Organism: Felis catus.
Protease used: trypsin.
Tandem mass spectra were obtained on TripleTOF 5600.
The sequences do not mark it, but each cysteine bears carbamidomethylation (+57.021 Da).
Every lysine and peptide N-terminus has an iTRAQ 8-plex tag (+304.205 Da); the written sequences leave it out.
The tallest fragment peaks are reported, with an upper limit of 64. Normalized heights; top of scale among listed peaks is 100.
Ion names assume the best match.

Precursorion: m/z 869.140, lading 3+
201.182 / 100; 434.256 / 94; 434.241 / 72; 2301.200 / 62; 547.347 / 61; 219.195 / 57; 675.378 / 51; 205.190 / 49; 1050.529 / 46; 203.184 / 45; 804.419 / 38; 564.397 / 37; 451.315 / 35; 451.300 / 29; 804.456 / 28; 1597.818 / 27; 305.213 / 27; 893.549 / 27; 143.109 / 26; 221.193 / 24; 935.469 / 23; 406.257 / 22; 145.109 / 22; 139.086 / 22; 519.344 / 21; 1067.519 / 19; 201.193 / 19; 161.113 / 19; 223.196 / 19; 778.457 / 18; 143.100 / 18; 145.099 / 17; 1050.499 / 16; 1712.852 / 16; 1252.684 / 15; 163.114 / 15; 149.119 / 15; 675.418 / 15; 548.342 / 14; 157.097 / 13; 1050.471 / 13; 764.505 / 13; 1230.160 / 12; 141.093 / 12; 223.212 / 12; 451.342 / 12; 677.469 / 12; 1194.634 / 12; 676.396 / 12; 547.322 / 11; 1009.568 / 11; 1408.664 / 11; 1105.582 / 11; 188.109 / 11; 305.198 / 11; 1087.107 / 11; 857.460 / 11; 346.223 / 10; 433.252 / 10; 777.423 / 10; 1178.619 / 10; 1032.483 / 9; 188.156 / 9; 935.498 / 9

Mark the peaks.
a1+ (406.257); b1+ (434.256); y1+ (451.315); a2+ (519.344); b2+ (547.347); y2+ (564.397); y3+ (677.469); y4+ (764.505); y8++ (778.457); b4+ (804.419); y5+ (893.549); b5+ (935.469); b6-H2O+ (1032.483); b6+ (1050.499); y7-H2O+ (1105.582); b8+ (1597.818); b9+ (1712.852)

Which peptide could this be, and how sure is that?
- ELQEMDKDDESLIK (99%)

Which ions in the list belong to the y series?
y1, y2, y3, y4, y5 and y8.

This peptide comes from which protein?
Rho GDP dissociation inhibitor beta (ARHGDIB, A0ABI7ZW65), residues 72 to 85.